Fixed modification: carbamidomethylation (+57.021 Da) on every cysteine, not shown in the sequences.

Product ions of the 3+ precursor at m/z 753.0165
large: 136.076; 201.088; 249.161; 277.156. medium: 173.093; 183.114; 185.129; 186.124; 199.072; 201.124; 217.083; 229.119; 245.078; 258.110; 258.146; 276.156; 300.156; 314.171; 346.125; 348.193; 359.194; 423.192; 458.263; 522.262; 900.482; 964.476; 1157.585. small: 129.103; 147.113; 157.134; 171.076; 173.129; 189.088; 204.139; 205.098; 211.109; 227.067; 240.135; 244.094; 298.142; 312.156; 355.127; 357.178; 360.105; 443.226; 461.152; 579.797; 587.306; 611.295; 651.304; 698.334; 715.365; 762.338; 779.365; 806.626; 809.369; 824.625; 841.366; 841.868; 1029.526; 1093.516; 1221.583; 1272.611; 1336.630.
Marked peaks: 129.103 -> y(1)-H2O | 136.076 -> Imm-Y | 147.113 -> y(1) | 157.134 -> internal LA-CO | 173.093 -> internal AE-CO | 173.129 -> internal VT-CO | 183.114 -> internal VT-H2O | 185.129 -> internal LA | 186.124 -> internal GK | 189.088 -> internal TD-CO | 199.072 -> internal TD-H2O | 201.088 -> internal AE | 201.124 -> internal VT | 211.109 -> internal EV-H2O | 217.083 -> internal TD | 227.067 -> internal DE-H2O | 229.119 -> internal EV | 244.094 -> internal DGA | 245.078 -> internal DE | 249.161 -> a(2) | 258.110 -> internal QE | 258.146 -> y(2)-H2O | 276.156 -> y(2) | 277.156 -> b(2) | 300.156 -> internal AEV | 314.171 -> internal LAE | 346.125 -> internal TDE | 348.193 -> b(3) | 357.178 -> internal QEV | 359.194 -> y(3)-CH4SO | 360.105 -> internal DED | 423.192 -> y(3) | 443.226 -> internal EGKQ | 458.263 -> y(4)-CH4SO | 461.152 -> internal TDED | 522.262 -> y(4) | 587.306 -> y(5)-CH4SO | 611.295 -> y(11)^2 | 651.304 -> y(5) | 715.365 -> y(6)-CH4SO | 762.338 -> y(6)-NH3 | 779.365 -> y(6) | 809.369 -> y(15)-CH4SO^2 | 841.366 -> y(15)^2 | 841.868 -> y(15)^2 isotope | 900.482 -> y(8)-CH4SO | 964.476 -> y(8) | 1029.526 -> y(9)-CH4SO | 1093.516 -> y(9) | 1157.585 -> y(11)-CH4SO | 1221.583 -> y(11) | 1272.611 -> y(12)-CH4SO
Top candidate: YLAEVTDEDGAEGKQEVM[+15.9949]EK, 0.99
Mods: oxidation on M18 | Molecular formula: C94H149N23O39S | Error: +7.7 ppm | Explained intensity: 93% | Bonds covered: 12 of 19 | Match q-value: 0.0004 | Source protein: 14-3-3 protein epsilon (MGAL_10B065428, A0A8B6HIS2) | Position in protein: 140-159 | Taxon: Mytilus galloprovincialis | Precursor neutral mass: 2256.028 Da | Residues the ladder does not order: Y1-L2, E4-V5, T6-D9, G10-A11, G13-K14

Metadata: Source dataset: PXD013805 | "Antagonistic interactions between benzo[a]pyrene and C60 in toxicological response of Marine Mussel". Biological source: Mytilus galloprovincialis. Sample conditions: material: digestive gland. Proteins were proteolysed with trypsin. MS instrument: LTQ Orbitrap Velos.